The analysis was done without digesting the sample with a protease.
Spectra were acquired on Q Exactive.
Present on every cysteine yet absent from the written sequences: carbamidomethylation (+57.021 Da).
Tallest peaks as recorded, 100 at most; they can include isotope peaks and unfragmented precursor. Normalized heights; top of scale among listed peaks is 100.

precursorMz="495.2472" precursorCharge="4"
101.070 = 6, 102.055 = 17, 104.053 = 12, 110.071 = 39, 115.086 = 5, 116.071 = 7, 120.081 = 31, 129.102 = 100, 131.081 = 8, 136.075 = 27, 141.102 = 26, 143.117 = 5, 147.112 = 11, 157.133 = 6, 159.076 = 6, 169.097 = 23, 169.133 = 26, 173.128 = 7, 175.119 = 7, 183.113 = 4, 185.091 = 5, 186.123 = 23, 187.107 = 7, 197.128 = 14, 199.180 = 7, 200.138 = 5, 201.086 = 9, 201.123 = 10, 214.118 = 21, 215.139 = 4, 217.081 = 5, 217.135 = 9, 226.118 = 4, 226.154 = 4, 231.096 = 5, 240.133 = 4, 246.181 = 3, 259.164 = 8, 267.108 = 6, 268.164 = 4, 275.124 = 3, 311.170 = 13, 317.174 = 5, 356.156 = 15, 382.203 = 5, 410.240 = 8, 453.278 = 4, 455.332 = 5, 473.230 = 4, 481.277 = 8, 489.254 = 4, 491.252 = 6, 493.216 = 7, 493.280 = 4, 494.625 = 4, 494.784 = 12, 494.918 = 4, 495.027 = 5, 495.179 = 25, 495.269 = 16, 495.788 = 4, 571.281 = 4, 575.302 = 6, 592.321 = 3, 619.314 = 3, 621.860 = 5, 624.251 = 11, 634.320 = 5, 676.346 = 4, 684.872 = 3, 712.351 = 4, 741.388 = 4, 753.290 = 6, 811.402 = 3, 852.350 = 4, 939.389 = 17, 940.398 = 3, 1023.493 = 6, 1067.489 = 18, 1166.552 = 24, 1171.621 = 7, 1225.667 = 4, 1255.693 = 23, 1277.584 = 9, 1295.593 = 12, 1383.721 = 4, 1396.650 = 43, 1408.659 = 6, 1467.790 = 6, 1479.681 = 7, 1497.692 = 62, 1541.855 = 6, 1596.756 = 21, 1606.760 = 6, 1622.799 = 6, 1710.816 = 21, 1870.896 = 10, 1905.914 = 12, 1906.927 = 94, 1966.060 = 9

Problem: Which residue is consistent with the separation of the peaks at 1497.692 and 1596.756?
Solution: The observed gap, 99.064, agrees with the residue mass of valine (V), 99.068.

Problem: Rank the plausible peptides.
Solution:
#1 APVNVTTEVKSVEMHHEA, 99%

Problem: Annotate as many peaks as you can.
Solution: 356.156 (y3+), 493.216 (y4+), 624.251 (y5+), 753.290 (y6+), 852.350 (y7+), 939.389 (y8+), 1067.489 (y9+), 1166.552 (y10+), 1295.593 (y11+), 1396.650 (y12+), 1497.692 (y13+), 1596.756 (y14+), 1710.816 (y15+), 1906.927 (y17+), 169.097 (b2+), 268.164 (b3+), 382.203 (b4+), 481.277 (b5+), 1225.667 (b12+), 1622.799 (b15+), 201.086 (y2-H2O+), 1277.584 (y11-H2O+), 1479.681 (y13-H2O+), 1870.896 (b17-H2O+), 141.102 (a2+), 453.278 (a5+), 169.133 (internal PV-CO), 173.128 (internal VT-CO), 183.113 (internal VT-H2O), 186.123 (internal VN-CO), 187.107 (internal SV), 197.128 (internal PV), 201.123 (internal VT), 214.118 (internal VN), 231.096 (internal TE), 267.108 (internal HE), 275.124 (internal HH), 311.170 (internal PVN), 410.240 (internal PVNV), 102.055 (imm(E)), 104.053 (imm(M)), 110.071 (imm(H)), 940.398 (y8+ M+1)

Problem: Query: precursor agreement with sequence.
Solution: With a calculated m/z of 495.2479, the error comes to -1.5 ppm.

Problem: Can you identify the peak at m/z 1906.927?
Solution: That's y17+ at m/z 1906.927, in other words the last 17 residues (PVNVTTEVKSVEMHHEA), charge 1+.